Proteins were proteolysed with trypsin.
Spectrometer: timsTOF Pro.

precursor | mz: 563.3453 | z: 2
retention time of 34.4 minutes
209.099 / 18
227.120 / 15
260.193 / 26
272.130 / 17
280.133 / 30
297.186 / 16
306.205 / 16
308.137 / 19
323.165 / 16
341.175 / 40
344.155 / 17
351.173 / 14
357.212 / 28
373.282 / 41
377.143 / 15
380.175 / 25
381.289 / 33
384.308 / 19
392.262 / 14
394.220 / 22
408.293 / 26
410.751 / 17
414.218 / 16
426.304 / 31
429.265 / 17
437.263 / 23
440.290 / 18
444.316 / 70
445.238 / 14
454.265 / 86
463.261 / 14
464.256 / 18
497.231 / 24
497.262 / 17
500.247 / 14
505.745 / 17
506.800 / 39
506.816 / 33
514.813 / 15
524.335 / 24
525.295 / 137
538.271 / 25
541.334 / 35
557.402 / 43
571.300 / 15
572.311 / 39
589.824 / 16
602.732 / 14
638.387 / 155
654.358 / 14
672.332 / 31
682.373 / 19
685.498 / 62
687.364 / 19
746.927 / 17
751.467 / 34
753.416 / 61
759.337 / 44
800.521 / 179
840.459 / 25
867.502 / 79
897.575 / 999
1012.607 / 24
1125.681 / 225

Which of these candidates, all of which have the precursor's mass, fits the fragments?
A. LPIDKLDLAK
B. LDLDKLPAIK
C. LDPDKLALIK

Answer: C

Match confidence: 99%
Peaks accounted for: {"260.193": "y2", "357.212": "internal DKL", "373.282": "y3", "426.304": "y4-H2O", "440.290": "y8-H2O++", "444.316": "y4", "454.265": "internal PDKL", "506.800": "y9++", "557.402": "y5", "638.387": "internal PDKLAL", "682.373": "b6", "685.498": "y6", "753.416": "b7", "800.521": "y7", "897.575": "y8", "1012.607": "y9", "1125.681": "prec"}